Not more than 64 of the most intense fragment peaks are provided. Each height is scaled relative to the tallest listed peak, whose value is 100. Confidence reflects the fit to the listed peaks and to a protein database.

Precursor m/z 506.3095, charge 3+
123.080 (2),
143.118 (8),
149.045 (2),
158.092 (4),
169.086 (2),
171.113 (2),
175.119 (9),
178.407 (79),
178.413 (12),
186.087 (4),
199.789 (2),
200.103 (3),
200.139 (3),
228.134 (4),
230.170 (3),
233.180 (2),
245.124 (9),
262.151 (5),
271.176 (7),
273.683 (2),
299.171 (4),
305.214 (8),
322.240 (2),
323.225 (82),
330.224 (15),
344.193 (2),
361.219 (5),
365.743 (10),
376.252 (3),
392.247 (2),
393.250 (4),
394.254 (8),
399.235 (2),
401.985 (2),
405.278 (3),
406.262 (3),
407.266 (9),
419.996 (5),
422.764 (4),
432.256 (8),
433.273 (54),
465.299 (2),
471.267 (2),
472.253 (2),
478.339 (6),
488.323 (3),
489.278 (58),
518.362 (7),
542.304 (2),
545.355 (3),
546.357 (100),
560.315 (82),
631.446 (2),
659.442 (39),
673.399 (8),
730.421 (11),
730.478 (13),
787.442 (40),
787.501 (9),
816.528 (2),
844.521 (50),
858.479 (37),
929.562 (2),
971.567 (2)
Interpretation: [TMTpro]-QLLAGGIAGAVSR (confident, 99%)
PTMs: a TMTpro tag on the N-terminus; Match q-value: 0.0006; Source protein: Mitochondrial adenyl nucleotide antiporter SLC25A24 (SLC25A24, Q6NUK1); Protein's organism: Homo sapiens; Neutral mass: 1515.907 Da
Explained peaks:
175.119	y1
262.151	y2
361.219	y3
432.256	y4
489.278	y5
560.315	y6
673.399	y7
730.421	y8
787.442	y9
858.479	y10
971.567	y11
433.273	b1
546.357	b2
659.442	b3
730.478	b4
787.501	b5
844.521	b6
158.092	y1-NH3
245.124	y2-NH3
344.193	y3-NH3
471.267	y5-H2O
472.253	y5-NH3
542.304	y6-H2O
405.278	a1
518.362	a2
631.446	a3
816.528	a6
143.118	internal GI-CO
171.113	internal GI
186.087	internal AGG
200.103	internal AGA
228.134	internal GGI
299.171	internal LAGG
305.214	cleaved tag

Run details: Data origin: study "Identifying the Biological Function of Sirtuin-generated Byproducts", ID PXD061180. The sample under study is from Homo sapiens. Digestion was done with trypsin. Spectra were acquired by HCD fragmentation; the instrument was Orbitrap Fusion Lumos.